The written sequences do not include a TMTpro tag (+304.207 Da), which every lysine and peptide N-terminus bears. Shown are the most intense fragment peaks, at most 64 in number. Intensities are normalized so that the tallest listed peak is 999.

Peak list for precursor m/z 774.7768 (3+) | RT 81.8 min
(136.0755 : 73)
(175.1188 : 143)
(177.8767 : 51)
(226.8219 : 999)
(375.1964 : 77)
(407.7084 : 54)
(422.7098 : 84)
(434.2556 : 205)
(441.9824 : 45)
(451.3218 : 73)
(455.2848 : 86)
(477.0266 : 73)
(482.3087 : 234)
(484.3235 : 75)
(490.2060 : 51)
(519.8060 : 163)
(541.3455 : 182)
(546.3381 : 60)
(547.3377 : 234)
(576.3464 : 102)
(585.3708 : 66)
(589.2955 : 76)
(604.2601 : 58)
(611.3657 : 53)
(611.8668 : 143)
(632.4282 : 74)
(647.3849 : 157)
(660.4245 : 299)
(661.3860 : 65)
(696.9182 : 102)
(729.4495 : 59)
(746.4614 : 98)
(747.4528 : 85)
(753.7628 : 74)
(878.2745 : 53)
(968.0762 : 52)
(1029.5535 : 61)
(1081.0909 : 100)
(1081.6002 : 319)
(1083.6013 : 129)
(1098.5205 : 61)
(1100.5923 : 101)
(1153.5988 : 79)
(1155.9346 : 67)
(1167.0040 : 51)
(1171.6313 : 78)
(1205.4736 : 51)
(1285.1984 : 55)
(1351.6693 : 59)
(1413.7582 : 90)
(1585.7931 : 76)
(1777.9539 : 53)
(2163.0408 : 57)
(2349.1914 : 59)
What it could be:
  KGDEIAAVVLQ(+0.98)VDAER [strong, 95%]
PTMs: deamidation on Q11
Calculated monoisotopic mass: 2321.3088 Da
Precursor mass error: -0.1 ppm
Share of listed intensity explained: 24%
Backbone bonds with an ion: 10 of 15
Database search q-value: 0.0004
Observed mass: 2321.309 Da
Residues whose order the peaks leave open: G2-D3, V9-Q11, V12-D13, A14-E15
Ions assigned:
- y1, 175.1188
- y3, 375.1964
- b3++, 455.2848
- b4++, 519.8060
- b5++, 576.3464
- y5, 589.2955
- b6++, 611.8668
- b7++, 647.3849
- b8++, 696.9182
- y9, 1029.5535
- y10, 1100.5923
- y11, 1171.6313
- y13, 1413.7582
- y15, 1585.7931

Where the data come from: Proteolysis: trypsin. MS used: Orbitrap Fusion Lumos.